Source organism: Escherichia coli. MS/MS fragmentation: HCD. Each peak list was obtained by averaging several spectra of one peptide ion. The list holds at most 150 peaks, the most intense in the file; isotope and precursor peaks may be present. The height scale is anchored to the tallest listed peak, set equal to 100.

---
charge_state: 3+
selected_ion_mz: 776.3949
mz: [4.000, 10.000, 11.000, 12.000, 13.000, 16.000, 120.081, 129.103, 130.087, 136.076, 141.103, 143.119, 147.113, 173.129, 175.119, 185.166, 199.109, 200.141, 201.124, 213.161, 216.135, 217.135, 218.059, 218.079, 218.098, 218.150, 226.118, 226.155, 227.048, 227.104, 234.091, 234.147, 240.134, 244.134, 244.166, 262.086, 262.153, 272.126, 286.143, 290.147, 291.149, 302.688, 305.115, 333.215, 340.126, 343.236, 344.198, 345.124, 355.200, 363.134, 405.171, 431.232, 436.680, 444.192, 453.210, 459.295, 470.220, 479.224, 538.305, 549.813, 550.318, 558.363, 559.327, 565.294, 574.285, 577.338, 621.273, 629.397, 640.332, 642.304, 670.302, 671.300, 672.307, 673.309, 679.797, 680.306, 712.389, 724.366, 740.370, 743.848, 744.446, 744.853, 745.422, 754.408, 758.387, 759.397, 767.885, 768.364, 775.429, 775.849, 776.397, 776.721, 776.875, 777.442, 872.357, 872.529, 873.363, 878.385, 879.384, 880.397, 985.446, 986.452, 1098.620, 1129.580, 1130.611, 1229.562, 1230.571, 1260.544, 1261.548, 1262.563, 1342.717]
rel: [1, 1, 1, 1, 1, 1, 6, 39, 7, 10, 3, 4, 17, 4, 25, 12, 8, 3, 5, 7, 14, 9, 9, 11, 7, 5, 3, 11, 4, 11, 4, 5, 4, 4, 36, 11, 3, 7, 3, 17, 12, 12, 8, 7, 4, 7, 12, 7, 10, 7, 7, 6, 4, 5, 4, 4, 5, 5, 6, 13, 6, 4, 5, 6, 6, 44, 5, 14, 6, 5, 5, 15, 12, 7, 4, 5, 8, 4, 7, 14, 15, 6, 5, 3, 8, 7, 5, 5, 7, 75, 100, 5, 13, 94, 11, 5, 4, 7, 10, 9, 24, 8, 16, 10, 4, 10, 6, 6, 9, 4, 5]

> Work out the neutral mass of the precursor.
That works out to 2326.163 Da: (m/z − 1.00728) × 3.

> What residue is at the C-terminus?
K, that is, lysine.

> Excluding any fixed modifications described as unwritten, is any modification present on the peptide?
Yes (carbamidomethylation on C2 and deamidation on N15).

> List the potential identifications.
TC[+57.0215]TVAHSDLPFPEKN[+0.9840]AVSKPK (confidence 0.99)

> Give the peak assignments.
120.081 immonium F
129.103 y1-H2O
130.087 y1-NH3
147.113 y1
226.155 y2-H2O
234.091 a2
244.166 y2
262.086 b2
286.143 internal-N[+0.9840]AV
340.126 internal-HSD
345.124 b3-H2O
355.200 internal-PEK
363.134 b3
436.680 b8^2
444.192 b4-H2O
453.210 internal-HSDL
459.295 y4
470.220 internal-PEKN[+0.9840]
549.813 y10^2
550.318 y10^2 iso1
558.363 y5
629.397 y6
640.332 internal-PEKN[+0.9840]AV
642.304 a6
670.302 b6
776.397 precursor^3
776.721 precursor^3 iso1
872.357 b8
872.529 y8
873.363 b8 iso1
985.446 b9
986.452 b9 iso1
1098.620 y10
1229.562 b11
1230.571 b11 iso1